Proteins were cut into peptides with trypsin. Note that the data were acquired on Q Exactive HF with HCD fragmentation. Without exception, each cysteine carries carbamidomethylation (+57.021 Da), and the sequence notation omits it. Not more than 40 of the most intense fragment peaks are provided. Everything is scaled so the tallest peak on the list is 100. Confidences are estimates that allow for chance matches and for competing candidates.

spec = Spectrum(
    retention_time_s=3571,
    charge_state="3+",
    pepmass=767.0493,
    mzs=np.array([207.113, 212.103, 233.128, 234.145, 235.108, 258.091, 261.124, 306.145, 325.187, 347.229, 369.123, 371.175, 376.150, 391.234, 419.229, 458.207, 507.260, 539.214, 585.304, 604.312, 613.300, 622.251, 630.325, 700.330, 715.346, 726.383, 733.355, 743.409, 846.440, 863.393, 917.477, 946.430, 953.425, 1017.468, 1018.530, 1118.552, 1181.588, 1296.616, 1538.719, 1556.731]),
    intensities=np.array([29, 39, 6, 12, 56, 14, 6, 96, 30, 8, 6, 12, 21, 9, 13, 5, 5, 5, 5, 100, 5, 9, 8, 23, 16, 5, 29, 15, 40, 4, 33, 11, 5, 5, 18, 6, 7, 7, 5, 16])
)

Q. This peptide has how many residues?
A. It contains 20 residues.

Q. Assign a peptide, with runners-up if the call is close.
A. AYALPNLPYDYTALEPCISK [firm]

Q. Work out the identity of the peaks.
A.
ion	m/z
y5	604.312
b3	306.145
b2	235.108
y7	846.440
PN internal	212.103
y8	917.477
LPN internal	325.187
a2	207.113
y6	733.355
PNLPYD internal	700.330
PYD internal	376.150
y9	1018.530
y6-H2O	715.346
y13	1556.731
b7	743.409
PC internal	258.091
b4	419.229
y2	234.145
PCI internal	371.175
a4	391.234
b6	630.325
y3	347.229
y10	1181.588
y11	1296.616
PY-CO internal	233.128
b10	1118.552
PY internal	261.124
y4	507.260
PYDY internal	539.214
PNLPY internal	585.304
PCIS internal	458.207
b6-NH3	613.300
b7-NH3	726.383
y13-H2O	1538.719

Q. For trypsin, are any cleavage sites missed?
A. No, none.

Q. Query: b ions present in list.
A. b2, b3, b4, b6, b7 and b10.